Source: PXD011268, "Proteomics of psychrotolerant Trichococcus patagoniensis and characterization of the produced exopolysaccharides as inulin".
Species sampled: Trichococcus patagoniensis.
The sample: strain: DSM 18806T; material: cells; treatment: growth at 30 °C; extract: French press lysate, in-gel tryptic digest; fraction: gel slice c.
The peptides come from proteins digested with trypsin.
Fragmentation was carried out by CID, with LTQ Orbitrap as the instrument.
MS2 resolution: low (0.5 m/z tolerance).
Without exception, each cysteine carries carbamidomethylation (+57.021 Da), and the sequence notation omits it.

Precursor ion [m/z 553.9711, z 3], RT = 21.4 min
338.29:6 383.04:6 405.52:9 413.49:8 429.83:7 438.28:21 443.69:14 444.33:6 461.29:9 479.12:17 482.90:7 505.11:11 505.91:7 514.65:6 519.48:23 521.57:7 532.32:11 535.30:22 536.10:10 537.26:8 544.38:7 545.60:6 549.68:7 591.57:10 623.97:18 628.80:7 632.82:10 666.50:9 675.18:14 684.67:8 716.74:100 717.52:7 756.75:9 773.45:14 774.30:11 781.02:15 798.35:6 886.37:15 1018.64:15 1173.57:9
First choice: VKGEPM[Oxidation]DIVADTIKK - 90%
Modified residues: oxidation on M6
Theoretical neutral mass: 1658.8913 Da
Precursor mass error: +0.1 ppm
Intensity explained: 38%
Bond coverage: 6 of 14
Protein match: UPF0210 protein C8U37_111108 (C8U37_111108, A0A2T5IJL5)
Protein positions: 231-245
Stretches of unproven order: G3-E4, P5-D7, A10-K15
Annotation: y6²⁺ (338.29) | b8²⁺ (443.69) | y11²⁺ (623.97) | y6 (675.18) | y13²⁺ (716.74) | b7 (773.45) | y14²⁺ (781.02) | b8 (886.37)